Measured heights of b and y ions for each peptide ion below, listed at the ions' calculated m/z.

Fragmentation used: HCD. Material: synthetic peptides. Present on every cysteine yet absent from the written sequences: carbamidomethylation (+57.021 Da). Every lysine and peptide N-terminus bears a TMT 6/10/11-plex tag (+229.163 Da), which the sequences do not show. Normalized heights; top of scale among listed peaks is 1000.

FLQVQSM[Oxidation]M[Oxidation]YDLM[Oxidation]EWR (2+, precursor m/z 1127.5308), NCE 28
175.119; I=333 [y1]
361.198; I=778 [y2]
377.239; I=778 [b1]
490.241; I=111 [y3]
490.323; I=778 [b2]
618.381; I=1000 [b3]
637.276; I=111 [y4]
717.450; I=889 [b4]
750.360; I=889 [y5]
845.508; I=556 [b5]
865.387; I=111 [y6]
932.540; I=111 [b6]

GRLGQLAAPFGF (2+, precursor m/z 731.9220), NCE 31
166.086; I=80 [y1]
223.108; I=60 [y2]
370.176; I=90 [y3]
427.774; I=70 [b6²⁺]
443.293; I=30 [b2]
463.293; I=240 [b7²⁺]
467.229; I=600 [y4]
498.811; I=610 [b8²⁺]
538.266; I=140 [y5]
547.338; I=350 [b9²⁺]
556.377; I=30 [b3]
620.872; I=460 [b10²⁺]
649.383; I=470 [b11²⁺]
741.457; I=50 [b5]
854.541; I=80 [b6]
925.578; I=310 [b7]
996.615; I=1000 [b8]
1240.736; I=40 [b10]
1297.758; I=30 [b11]

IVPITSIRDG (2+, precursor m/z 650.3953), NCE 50
343.254; I=1000 [b1]
347.167; I=100 [y3]
381.211; I=260 [y7²⁺]
442.323; I=970 [b2]
460.251; I=70 [y4]
539.375; I=50 [b3]
547.283; I=40 [y5]
648.331; I=60 [y6]
652.460; I=110 [b4]
753.507; I=30 [b5]
761.415; I=40 [y7]
858.468; I=80 [y8]
957.536; I=40 [y9]

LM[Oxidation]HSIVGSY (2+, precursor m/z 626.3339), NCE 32
182.081; I=130 [y1]
269.113; I=120 [y2]
326.135; I=40 [y3]
343.254; I=30 [b1]
357.694; I=1000 [b4²⁺]
414.236; I=300 [b5²⁺]
425.203; I=40 [y4]
463.770; I=140 [b6²⁺]
490.290; I=80 [b2]
492.281; I=80 [b7²⁺]
535.797; I=30 [b8²⁺]
627.349; I=130 [b3]
714.381; I=230 [b4]
827.465; I=160 [b5]
926.533; I=70 [b6]
983.555; I=30 [b7]

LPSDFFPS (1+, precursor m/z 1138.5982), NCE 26
203.103; I=30 [y2]
343.254; I=330 [b1]
350.171; I=20 [y3]
440.307; I=20 [b2]
527.339; I=30 [b3]
642.366; I=590 [b4]
789.434; I=400 [b5]
796.351; I=250 [y7]
936.503; I=1000 [b6]
1033.556; I=70 [b7]

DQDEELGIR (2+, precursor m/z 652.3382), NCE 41
175.119; I=1000 [y1]
288.203; I=80 [y2]
345.197; I=430 [b1]
458.309; I=530 [y4]
473.256; I=210 [b2]
587.351; I=230 [y5]
588.283; I=840 [b3]
716.394; I=530 [y6]
717.325; I=450 [b4]
831.421; I=80 [y7]
846.368; I=730 [b5]
959.479; I=370 [y8]
1016.473; I=250 [b7]

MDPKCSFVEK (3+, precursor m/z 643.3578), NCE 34
361.211; I=60 [b1]
376.276; I=110 [y1]
465.778; I=30 [b4²⁺]
476.238; I=690 [b2]
505.318; I=70 [y2]
545.793; I=40 [b5²⁺]
589.309; I=30 [b6²⁺]
604.387; I=50 [y3]
662.843; I=80 [b7²⁺]
678.391; I=20 [y7²⁺]
712.378; I=50 [b8²⁺]
726.918; I=1000 [y8²⁺]
751.455; I=40 [y4]
776.899; I=40 [b9²⁺]
784.431; I=50 [y9²⁺]
838.487; I=40 [y5]
998.518; I=30 [y6]

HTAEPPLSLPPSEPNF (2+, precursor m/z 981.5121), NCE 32
280.129; I=100 [y2]
367.229; I=80 [b1]
377.182; I=470 [y3]
468.277; I=60 [b2]
506.225; I=20 [y4]
531.793; I=50 [b8²⁺]
539.314; I=100 [b3]
588.335; I=10 [b9²⁺]
636.861; I=20 [b10²⁺]
668.357; I=800 [b4]
690.309; I=60 [y6]
765.409; I=70 [b5]
787.362; I=1000 [y7]
900.446; I=30 [y8]
975.546; I=70 [b7]
1062.578; I=160 [b8]
1175.662; I=340 [b9]
1294.668; I=10 [y12]
1585.842; I=50 [b13]

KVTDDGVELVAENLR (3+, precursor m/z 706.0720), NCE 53
175.119; I=1000 [y1]
288.203; I=170 [y2]
294.218; I=300 [b1²⁺]
343.752; I=110 [b2²⁺]
394.276; I=110 [b3²⁺]
402.246; I=250 [y3]
451.789; I=440 [b4²⁺]
509.303; I=980 [b5²⁺]
531.289; I=70 [y4]
537.813; I=790 [b6²⁺]
587.348; I=180 [b7²⁺]
587.428; I=230 [b1]
602.326; I=150 [y5]
651.869; I=190 [b8²⁺]
686.497; I=50 [b2]
701.394; I=110 [y6]
814.478; I=80 [y7]
902.571; I=70 [b4]
1017.598; I=120 [b5]
1074.620; I=70 [b6]
1099.611; I=50 [y10]